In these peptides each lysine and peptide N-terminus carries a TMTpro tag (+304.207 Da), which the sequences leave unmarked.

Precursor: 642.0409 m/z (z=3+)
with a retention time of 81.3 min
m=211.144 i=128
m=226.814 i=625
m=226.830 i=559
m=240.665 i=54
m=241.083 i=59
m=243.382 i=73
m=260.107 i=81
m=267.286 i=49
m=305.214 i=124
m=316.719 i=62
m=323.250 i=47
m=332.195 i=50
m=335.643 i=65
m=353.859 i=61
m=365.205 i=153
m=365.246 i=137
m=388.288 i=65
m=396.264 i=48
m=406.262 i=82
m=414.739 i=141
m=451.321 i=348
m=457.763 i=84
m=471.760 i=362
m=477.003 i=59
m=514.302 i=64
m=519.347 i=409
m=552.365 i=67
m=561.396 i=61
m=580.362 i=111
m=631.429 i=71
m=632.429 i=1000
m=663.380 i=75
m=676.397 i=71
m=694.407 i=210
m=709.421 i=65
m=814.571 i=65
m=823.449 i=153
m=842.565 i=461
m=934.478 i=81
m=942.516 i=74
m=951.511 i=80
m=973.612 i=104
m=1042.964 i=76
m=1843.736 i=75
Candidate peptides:
1) TLLPLMQENEK (secure)
PTMs: only the fixed ones; Molecular formula: C73[13C]14H148N16[15N]4O25S; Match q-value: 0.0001; Precursor neutral mass: 1923.101 Da; Order taken from the database: P4-L5
Peak assignments: 211.144 -> internal-LP, 260.107 -> internal-MQ, 305.214 -> whole tag, 406.262 -> b1, 451.321 -> y1, 519.347 -> b2, 580.362 -> y2, 632.429 -> b3, 676.397 -> y3-H2O, 694.407 -> y3, 814.571 -> a5, 823.449 -> y4, 842.565 -> b5, 934.478 -> y5-NH3, 951.511 -> y5, 973.612 -> b6

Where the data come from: Protease: trypsin. Note that the instrument was Orbitrap Fusion Lumos.